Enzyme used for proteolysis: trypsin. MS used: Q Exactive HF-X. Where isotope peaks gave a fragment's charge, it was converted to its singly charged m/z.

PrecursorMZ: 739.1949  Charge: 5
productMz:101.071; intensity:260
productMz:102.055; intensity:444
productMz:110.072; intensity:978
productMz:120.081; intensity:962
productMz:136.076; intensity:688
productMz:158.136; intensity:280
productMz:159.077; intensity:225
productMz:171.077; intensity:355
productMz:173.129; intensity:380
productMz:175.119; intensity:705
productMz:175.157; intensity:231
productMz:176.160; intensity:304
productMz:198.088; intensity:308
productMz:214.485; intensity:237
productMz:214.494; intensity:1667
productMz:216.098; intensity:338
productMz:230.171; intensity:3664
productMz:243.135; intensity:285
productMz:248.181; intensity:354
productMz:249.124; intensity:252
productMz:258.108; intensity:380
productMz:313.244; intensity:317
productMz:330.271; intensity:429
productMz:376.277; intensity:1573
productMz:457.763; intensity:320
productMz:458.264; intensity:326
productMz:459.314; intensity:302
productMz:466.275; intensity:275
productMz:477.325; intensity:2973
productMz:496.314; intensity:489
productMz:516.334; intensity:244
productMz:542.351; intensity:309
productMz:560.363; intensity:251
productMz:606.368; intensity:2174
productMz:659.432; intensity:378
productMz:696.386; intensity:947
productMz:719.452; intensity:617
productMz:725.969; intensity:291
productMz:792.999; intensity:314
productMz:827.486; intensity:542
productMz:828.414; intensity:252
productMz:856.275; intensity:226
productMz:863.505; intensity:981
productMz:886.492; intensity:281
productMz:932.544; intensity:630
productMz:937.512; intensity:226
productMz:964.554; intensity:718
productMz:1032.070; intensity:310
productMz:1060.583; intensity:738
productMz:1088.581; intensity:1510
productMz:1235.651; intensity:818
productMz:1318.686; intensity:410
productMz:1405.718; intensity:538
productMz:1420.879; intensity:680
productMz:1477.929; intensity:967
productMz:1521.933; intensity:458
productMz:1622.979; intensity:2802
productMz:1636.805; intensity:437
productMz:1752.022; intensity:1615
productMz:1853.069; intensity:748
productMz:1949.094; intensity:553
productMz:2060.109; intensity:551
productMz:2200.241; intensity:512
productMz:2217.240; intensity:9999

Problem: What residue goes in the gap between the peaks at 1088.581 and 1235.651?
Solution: Between the peaks lies a gap of 147.070, matching phenylalanine (F), for which the residue mass is 147.068.

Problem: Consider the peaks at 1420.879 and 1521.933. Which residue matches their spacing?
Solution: Here the gap is 101.054, a match for threonine (T) with its residue mass of 101.048.

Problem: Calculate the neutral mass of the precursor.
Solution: (m/z − 1.00728) × 5 = 3690.938 Da.

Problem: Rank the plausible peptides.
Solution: TK[+229.1629]SENGLEFTSSGSANTETTK[+229.1629]VTGSLETK[+229.1629]
Estimated probability: 99%

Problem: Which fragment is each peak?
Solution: imm(E) at 102.06, imm(F) at 120.08, internal-GSA-H2O at 198.09, internal-GSA at 216.10, intact tag at 230.17, y1 at 376.28, b2 at 459.31, y2 at 477.33, internal-TTK[+229.1629]-H2O at 542.35, internal-TTK[+229.1629] at 560.36, y3 at 606.37, internal-TTK[+229.1629]V at 659.43, y4 at 719.45, y6 at 863.51, y7 at 964.55, a8 at 1060.58, b8 at 1088.58, b9 at 1235.65, b10-H2O at 1318.69, b11-H2O at 1405.72, y9 at 1420.88, y10 at 1521.93, y11 at 1622.98, b14-H2O at 1636.81, y12 at 1752.02, y13 at 1853.07, y14-H2O at 1949.09

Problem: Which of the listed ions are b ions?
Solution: b2, b8 and b9.

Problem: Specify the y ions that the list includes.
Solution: y1, y2, y3, y4, y6, y7, y9, y10, y11, y12 and y13.